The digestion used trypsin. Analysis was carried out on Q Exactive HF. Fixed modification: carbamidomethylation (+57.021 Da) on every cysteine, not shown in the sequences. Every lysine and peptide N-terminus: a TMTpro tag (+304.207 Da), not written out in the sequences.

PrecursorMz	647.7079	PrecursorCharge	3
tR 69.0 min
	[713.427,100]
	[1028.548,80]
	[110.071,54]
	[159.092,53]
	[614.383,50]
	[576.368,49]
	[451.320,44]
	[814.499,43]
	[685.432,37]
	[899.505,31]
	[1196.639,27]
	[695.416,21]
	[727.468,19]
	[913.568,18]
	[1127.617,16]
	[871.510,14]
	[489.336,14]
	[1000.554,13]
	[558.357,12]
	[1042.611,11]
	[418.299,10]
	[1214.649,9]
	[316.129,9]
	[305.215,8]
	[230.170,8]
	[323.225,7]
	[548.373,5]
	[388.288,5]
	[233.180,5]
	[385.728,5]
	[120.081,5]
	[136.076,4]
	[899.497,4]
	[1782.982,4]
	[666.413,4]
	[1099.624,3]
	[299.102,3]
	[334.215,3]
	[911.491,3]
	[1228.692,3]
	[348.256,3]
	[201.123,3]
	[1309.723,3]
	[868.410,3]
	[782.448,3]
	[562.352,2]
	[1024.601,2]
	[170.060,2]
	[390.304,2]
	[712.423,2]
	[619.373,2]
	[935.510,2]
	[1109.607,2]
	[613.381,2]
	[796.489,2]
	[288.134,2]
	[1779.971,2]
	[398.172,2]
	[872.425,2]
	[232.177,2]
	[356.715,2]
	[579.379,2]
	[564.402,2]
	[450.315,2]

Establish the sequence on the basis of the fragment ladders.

Neutral precursor mass: 1940.102 Da, from m/z 647.7079 at charge 3+.

y ions, from the C-terminus, starting at water plus a proton (19.018):
y1 451.320: +432.302 = K(+304.21)
y2 614.383: +163.063 = Y
y3 727.468: +113.085 = L/I
y4 814.499: +87.031 = S
y5 913.568: +99.069 = V
y6 1042.611: +129.043 = E
y7 1228.692: +186.081 = W
Spacing between the final y ion and MH+: 712.42 = a gap, left open

Stepping through the b ions from the N-terminus, beginning from a proton (1.007):
b1 418.299: +417.292 = L/I with the terminal +304.21
b2 489.336: +71.037 = A
b3 576.368: +87.032 = S
b4 713.427: +137.059 = H
b5 899.505: +186.078 = W
b6 1028.548: +129.043 = E
b7 1127.617: +99.069 = V
b8 1214.649: +87.032 = S
Remaining mass between the last b ion and MH+ - H2O: 708.45 = a gap, left open

The peptide matched here is LASHWEVSLYK; its mass is calculated as 1940.102 Da. Note that the steps do not separate L from I.

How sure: 99%
Matched peaks:
451.320 → y1
614.383 → y2
727.468 → y3
814.499 → y4
913.568 → y5
1042.611 → y6
1228.692 → y7
418.299 → b1
489.336 → b2
576.368 → b3
713.427 → b4
899.505 → b5
1028.548 → b6
1127.617 → b7
1214.649 → b8
796.489 → y4-H2O
1024.601 → y6-H2O
558.357 → b3-H2O
695.416 → b4-H2O
1109.607 → b7-H2O
1196.639 → b8-H2O
1309.723 → b9-H2O
390.304 → a1
548.373 → a3
685.432 → a4
871.510 → a5
1000.554 → a6
1099.624 → a7
201.123 → SL internal
288.134 → WE-CO internal
316.129 → WE internal
110.071 → immonium H
136.076 → immonium Y
159.092 → immonium W
305.215 → tag ion